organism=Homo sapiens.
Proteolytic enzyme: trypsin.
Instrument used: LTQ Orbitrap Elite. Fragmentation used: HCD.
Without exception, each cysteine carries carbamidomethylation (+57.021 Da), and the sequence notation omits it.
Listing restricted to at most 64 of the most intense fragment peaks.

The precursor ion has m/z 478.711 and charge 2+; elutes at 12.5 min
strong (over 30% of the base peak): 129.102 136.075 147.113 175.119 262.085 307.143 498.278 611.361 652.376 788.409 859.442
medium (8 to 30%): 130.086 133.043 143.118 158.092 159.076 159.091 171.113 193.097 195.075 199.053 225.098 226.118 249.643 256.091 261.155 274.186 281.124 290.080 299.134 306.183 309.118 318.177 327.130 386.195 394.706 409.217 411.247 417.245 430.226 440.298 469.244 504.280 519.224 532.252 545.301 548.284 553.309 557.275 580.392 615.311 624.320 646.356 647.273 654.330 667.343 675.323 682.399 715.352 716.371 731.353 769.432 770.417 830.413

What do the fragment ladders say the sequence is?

The precursor, m/z 478.711 with charge state 2+, has neutral mass 955.407 Da.

y-ion series, C-terminus onward, starting at 19.018 (water plus a proton):
y1 147.113: +128.095 = K
y2 261.155: +114.042 = N
y3 318.177: +57.022 = G
y4 417.245: +99.068 = V
y5 504.280: +87.035 = S
y6 667.343: +163.063 = Y
Step from the last y ion to MH+: 289.07 = a gap that fits C(+57.02) + E (order open)

Combined: (289.07 Da)YSVGNK. These steps give only the mass of each gap.

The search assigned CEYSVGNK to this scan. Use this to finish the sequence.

Gap 289.07 -> C(cam)E (289.073)
The whole peptide comes to 955.407 Da, against 955.407 measured.

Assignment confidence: 99%
Annotated peaks: {"129.102": "y1-18", "130.086": "y1-17", "133.043": "a1", "136.075": "immonium Y", "147.113": "y1", "261.155": "y2", "262.085": "a2", "290.080": "b2", "318.177": "y3", "417.245": "y4", "504.280": "y5", "667.343": "y6"}
Probable second peptide in the scan: EGSALSHVR, 2+, precursor 478.25. Ions: y1 175.119, y2 274.186, y3 411.247, y4 498.278, y5 611.361, y6 682.399, y7 769.432